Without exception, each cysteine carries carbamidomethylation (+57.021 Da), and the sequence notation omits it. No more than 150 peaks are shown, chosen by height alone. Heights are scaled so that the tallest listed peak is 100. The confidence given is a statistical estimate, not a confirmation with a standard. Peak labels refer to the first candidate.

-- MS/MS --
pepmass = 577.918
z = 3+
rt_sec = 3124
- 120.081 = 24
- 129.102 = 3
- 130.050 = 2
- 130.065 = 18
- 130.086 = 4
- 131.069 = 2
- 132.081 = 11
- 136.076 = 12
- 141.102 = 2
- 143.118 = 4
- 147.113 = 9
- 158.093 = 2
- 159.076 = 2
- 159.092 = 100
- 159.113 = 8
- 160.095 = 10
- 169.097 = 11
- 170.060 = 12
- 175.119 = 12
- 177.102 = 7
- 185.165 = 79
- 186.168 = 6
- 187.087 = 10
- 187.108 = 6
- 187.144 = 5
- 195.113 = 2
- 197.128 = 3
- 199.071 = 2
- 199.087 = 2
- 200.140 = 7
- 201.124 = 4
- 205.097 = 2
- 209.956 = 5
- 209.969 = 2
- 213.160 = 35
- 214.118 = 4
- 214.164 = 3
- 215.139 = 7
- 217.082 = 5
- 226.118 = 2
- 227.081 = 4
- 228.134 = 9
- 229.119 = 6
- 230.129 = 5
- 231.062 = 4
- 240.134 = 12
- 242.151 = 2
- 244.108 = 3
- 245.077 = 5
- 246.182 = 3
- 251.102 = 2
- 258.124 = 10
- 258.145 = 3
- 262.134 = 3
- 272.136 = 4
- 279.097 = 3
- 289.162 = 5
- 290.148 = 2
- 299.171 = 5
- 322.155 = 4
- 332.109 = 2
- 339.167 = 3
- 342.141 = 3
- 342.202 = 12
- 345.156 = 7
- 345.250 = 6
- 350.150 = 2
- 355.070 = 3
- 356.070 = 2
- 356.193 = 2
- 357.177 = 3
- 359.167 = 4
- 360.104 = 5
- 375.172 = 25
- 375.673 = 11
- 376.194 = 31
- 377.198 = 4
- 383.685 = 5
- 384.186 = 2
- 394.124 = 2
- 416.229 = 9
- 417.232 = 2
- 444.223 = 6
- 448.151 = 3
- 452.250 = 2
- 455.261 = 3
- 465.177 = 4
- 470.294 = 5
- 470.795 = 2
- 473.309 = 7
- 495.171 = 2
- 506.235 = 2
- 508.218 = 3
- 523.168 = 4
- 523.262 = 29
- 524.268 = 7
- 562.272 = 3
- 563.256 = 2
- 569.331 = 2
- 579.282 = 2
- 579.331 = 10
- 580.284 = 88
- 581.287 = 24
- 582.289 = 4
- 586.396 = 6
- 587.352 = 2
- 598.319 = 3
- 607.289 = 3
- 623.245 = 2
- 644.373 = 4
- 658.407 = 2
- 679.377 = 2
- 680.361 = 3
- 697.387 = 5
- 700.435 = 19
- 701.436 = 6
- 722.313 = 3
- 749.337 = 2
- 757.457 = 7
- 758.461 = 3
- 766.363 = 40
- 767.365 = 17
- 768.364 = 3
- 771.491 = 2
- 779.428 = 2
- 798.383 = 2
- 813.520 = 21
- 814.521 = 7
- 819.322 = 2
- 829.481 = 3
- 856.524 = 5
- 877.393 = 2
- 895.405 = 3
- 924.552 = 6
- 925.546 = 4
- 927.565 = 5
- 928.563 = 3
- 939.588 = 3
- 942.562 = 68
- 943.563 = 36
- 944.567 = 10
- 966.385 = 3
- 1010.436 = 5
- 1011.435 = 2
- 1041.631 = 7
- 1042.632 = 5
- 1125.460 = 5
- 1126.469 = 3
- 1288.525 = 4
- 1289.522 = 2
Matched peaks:
ion	m/z
imm(F)	120.081
imm(Y)	136.076
y(1)-NH3	158.093
int. SA	159.076
imm(W)	159.092
a(2)	159.113
imm(W) isotope	160.095
b(2)-H2O	169.097
y(1)	175.119
int. GF-CO	177.102
b(2)	187.108
int. GF	205.097
int. N(deam)E-CO	217.082
int. AW-CO	230.129
int. DN(deam)	231.062
b(3)-H2O	240.134
int. WG	244.108
int. N(deam)E	245.077
int. YD-CO	251.102
int. AW	258.124
b(3)	258.145
y(4)++	262.134
y(2)-NH3	272.136
int. YD	279.097
y(2)	289.162
int. WY-CO	322.155
int. SAW	345.156
int. WY	350.150
y(3)-NH3	359.167
int. DN(deam)E	360.104
y(6)-NH3++	375.172
y(6)-NH3++ isotope	375.673
y(3)	376.194
y(3) isotope	377.198
y(6)++	383.685
y(6)++ isotope	384.186
int. YDN(deam)	394.124
a(4)	416.229
a(4) isotope	417.232
b(4)	444.223
int. WYD	465.177
y(4)-NH3	506.235
int. SAWY	508.218
int. YDN(deam)E	523.168
y(4)	523.262
y(4) isotope	524.268
y(5)-H2O	562.272
y(5)-NH3	563.256
y(5)	580.284
y(5) isotope	581.287
y(5) 2nd isotope	582.289
b(5)	607.289
b(6)	722.313
y(6)-NH3	749.337
y(6)	766.363
y(6) isotope	767.365
y(6) 2nd isotope	768.364
y(7)-H2O	877.393
y(7)	895.405
b(8)	966.385
y(8)	1010.436
y(8) isotope	1011.435
y(9)	1125.460
y(9) isotope	1126.469
y(10)	1288.525
y(10) isotope	1289.522
Rank 1: VSAWYDN(deam)EWGFSNR (very high, 99%)
Chemical formula: C79H102N20O25 | Calculated monoisotopic mass: 1730.7325 Da | Neutral mass: 1730.732 Da | Residues the ladder does not order: V1-S2

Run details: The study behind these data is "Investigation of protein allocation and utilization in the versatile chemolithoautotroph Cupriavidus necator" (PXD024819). The material is from Cupriavidus necator H16. The sample: strain: H16 (DSM 428); genome: GCA_000009285.2; material: whole cells; setting: chemostat steady state; medium: minimal medium, ammonium limitation (fructose carbon source); dilution rate: 0.25 per hour. Peptides were produced with trypsin as the protease. The instrument in this experiment was Q Exactive HF; ions were fragmented by HCD.